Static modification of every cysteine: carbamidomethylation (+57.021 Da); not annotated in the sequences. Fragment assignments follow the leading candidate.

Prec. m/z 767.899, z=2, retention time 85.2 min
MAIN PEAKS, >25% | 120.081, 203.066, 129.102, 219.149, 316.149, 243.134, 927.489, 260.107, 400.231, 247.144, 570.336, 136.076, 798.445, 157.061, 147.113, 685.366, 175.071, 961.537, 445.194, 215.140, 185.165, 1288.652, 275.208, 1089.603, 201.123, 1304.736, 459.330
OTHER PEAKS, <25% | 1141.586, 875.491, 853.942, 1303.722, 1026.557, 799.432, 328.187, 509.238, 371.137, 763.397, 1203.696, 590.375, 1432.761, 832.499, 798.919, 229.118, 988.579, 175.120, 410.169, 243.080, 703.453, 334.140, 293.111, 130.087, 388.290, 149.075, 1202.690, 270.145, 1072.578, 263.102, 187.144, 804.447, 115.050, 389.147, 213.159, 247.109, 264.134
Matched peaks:
ion	m/z
y1 +R	175.120
y4 +PAG	400.231
y6 +GL	570.336
y7 +D	685.366
y8 +I	798.445
y9 +E	927.489
y10 +V	1026.557
y11 +D	1141.586
y12 +F	1288.652
b2 +VF	247.144
b4 +FD	509.238
a2	219.149
int. FFD	410.169
immonium F	120.081
Possible identities:
1. VFFDVEIDGLPAGR [secure]
Modified residues: none; Molecular formula: C71H107N17O21; Backbone bonds with an ion: 9 of 13; Protein match: peptidylprolyl isomerase (Esi_0065_0096, D7G5J3); Species: Ectocarpus siliculosus; Precursor neutral mass: 1533.783 Da; Stretches of unproven order: V1-F2, G9-L10, P11-G13
Probable second peptide in the scan: SDLEMQYETLQEELMALKK/3 at m/z 767.05, with y1 147.113, b2 203.066, y2 275.208, b3 316.149, y3 388.290, b4 445.194, y4 459.330, y6 703.453, y7 832.499, y8 961.537, y9 1089.603, y11 1303.722

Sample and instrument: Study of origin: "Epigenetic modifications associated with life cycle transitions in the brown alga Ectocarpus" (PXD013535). The origin of the sample is Ectocarpus siliculosus. Recorded for this sample: strain: Ec32; material: histones from isolated nuclei; extract: acid-extracted histones, SDS-PAGE gel band, protease digest. The protease here was trypsin. Note that the data were acquired on Q Exactive HF-X with HCD fragmentation.